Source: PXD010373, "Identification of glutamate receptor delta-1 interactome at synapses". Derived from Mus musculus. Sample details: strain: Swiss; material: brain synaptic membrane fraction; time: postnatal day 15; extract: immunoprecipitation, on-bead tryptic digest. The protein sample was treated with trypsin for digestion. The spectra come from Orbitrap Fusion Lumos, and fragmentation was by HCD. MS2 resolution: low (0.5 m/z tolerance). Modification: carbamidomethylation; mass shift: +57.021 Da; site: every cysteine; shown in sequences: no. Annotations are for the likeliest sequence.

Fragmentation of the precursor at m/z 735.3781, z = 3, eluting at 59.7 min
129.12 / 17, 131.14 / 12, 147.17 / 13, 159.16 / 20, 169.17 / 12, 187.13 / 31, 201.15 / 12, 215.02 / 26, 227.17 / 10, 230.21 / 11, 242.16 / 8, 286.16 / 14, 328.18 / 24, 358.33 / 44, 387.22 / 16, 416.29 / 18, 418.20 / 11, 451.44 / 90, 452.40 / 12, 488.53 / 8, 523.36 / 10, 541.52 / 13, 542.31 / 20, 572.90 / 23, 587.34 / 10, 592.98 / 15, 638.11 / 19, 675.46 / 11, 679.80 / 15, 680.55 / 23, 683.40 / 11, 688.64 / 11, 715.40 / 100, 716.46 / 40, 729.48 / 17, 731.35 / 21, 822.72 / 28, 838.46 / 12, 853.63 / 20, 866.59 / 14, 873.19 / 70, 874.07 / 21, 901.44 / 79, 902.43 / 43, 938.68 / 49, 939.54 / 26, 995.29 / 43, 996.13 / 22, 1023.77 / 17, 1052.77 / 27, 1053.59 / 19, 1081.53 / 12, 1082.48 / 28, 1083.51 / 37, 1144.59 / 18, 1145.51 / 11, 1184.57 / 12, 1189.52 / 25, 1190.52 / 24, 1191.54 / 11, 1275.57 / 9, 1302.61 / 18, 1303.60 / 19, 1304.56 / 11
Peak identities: {"y1-H2O": 129.12, "a2": 131.14, "y1": 147.17, "b2": 159.16, "b3": 230.21, "y2-NH3": 286.16, "b4 or y6^2+": 358.33, "y3": 416.29, "b10^2+": 523.36, "b11^2+": 572.90, "b13-H2O^2+": 679.80, "y6": 715.40, "y6 iso1": 716.46, "parent-H2O^3+": 729.48, "y15^2+": 866.59, "y18^2+": 1023.77, "b11": 1144.59, "b11 iso1": 1145.51, "b12": 1275.57}
Hits:
1) SAAQDLDRMGVMTLPSDLRK (99%)
Modified residues: none
Formula: C91H158N28O31S2
Calculated mass: 2203.1089 Da
Error: +1.6 ppm
Bonds covered: 9 of 19
Taxon: Mus musculus
Stretches of unproven order: S1-A2, Q4-D5, L6-G10, T13-L14, P15-D17, L18-R19